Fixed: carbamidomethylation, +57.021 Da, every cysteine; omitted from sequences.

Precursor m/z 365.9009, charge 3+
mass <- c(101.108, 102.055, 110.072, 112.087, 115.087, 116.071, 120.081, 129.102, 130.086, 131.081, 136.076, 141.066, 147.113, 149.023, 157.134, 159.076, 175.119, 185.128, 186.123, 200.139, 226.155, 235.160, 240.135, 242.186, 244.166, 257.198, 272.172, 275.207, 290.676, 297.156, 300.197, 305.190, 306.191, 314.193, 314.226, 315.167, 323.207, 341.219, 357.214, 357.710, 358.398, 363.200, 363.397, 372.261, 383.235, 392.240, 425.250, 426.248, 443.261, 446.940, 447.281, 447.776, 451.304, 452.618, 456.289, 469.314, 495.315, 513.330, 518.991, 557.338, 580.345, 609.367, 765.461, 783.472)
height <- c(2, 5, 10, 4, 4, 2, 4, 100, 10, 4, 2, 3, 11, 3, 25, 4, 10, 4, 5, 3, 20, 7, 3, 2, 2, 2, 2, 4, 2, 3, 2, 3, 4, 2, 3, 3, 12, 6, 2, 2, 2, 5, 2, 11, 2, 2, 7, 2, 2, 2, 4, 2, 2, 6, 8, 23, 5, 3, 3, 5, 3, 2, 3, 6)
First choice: ALKGKEPPKK
Confidence: 0.99
Modified residues: none; Monoisotopic mass: 1094.6812 Da; Intensity explained: 64%; Backbone bonds with an ion: 6 of 9; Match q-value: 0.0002; Organism: Homo sapiens; Neutral mass: 1094.681 Da
Ion assignments:
147.113 → y1
275.207 → y2
372.261 → y3
469.314 → y4
235.160 → y4++
783.472 → y7
392.240 → y7++
456.289 → y8++
185.128 → b2
314.193 → b6++
129.102 → y1-H2O
130.086 → y1-NH3
257.198 → y2-H2O
451.304 → y4-H2O
580.345 → y5-H2O
290.676 → y5-H2O++
765.461 → y7-H2O
383.235 → y7-H2O++
447.281 → y8-H2O++
447.776 → y8-NH3++
609.367 → b6-H2O
305.190 → b6-H2O++
157.134 → a2
297.156 → int. GKE-H2O
315.167 → int. GKE
323.207 → int. PPK
443.261 → int. KGKE
101.108 → imm. K
102.055 → imm. E

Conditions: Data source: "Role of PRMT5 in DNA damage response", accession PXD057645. The sample was prepared from Homo sapiens. Proteins were digested with trypsin. The fragmentation method was HCD, and the measurements were made on Orbitrap Exploris 240.